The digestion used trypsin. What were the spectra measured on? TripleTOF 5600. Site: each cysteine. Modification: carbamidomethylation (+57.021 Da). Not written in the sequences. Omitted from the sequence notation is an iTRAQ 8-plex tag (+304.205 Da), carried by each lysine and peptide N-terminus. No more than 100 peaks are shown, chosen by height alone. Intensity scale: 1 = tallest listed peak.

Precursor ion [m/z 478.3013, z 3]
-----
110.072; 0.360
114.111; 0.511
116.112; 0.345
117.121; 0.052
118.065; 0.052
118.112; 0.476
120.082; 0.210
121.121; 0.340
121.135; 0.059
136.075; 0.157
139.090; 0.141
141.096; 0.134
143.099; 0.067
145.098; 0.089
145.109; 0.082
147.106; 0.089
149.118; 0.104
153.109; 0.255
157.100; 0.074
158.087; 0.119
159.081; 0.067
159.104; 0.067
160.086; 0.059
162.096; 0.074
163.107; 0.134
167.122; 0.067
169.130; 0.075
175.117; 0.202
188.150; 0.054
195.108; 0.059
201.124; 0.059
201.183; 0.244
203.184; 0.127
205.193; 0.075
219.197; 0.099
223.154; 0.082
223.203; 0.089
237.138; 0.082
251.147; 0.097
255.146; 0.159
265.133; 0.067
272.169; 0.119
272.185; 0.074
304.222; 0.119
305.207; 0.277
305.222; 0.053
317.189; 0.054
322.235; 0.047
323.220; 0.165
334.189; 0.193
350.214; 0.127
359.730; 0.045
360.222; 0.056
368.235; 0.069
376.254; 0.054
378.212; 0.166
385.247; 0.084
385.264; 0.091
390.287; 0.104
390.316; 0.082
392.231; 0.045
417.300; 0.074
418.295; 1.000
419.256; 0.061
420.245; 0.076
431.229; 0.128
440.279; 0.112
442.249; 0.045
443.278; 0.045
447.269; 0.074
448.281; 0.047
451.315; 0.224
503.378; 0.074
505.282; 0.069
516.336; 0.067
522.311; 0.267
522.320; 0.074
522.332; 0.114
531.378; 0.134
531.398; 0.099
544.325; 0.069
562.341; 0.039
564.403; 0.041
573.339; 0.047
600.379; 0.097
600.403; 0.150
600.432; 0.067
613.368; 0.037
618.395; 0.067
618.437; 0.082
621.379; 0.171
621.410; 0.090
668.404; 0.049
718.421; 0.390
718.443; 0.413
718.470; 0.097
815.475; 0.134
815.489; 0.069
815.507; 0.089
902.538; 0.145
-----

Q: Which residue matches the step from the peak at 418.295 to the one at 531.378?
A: Peak-to-peak difference 113.083; matches leucine or isoleucine (L/I), residue mass 113.084.

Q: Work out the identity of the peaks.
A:
m/z 110.07: imm H
m/z 114.11: tag reporter
m/z 116.11: tag reporter
m/z 117.12: tag reporter
m/z 118.11: tag reporter
m/z 121.12: tag reporter
m/z 175.12: y1
m/z 255.15: y2-NH3
m/z 272.17: y2
m/z 368.24: y3-NH3
m/z 385.25: y3
m/z 418.30: b1
m/z 447.27: internal PVHL
m/z 503.38: a2
m/z 505.28: y4-NH3
m/z 522.31: y4
m/z 531.38: b2
m/z 544.33: internal PPVHL
m/z 600.40: b3-H2O
m/z 621.38: y5
m/z 718.44: y6
m/z 815.49: y7
m/z 902.54: y8

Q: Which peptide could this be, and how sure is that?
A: LISPPVHLPR
Match probability: 99%